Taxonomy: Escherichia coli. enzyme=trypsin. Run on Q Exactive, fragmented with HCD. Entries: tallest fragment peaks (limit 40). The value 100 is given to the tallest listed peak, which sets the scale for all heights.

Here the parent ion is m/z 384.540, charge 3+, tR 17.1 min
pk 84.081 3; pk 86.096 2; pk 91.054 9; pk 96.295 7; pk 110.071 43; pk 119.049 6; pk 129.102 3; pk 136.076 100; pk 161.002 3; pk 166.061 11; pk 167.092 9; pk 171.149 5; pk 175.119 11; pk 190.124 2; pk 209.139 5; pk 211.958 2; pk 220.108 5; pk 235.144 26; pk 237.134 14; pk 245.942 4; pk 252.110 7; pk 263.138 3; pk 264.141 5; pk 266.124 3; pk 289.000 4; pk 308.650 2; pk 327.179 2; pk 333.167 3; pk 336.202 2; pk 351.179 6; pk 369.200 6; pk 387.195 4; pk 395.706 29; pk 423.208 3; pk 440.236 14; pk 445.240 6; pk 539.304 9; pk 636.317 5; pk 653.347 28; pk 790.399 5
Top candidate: YVVHNVAH[Carbamidomethyl]R [90%]
Calculated mass: 1150.5996 Da | Matched intensity: 81% | Precursor neutral mass: 1150.598 Da
Identified fragments: 110.071 [immonium H], 136.076 [immonium Y], 175.119 [y1+], 209.139 [VH-CO internal], 235.144 [a2+], 237.134 [VH internal], 252.110 [HN internal], 263.138 [b2+], 264.141 [y6+++], 266.124 [AH[Carbamidomethyl] internal], 327.179 [y5++], 336.202 [VVH internal], 351.179 [VHN internal], 369.200 [y2+], 387.195 [y6-NH3++], 395.706 [y6++], 423.208 [y3-NH3+], 440.236 [y3+], 445.240 [y7++], 539.304 [y4+], 636.317 [y5-NH3+], 653.347 [y5+], 790.399 [y6+]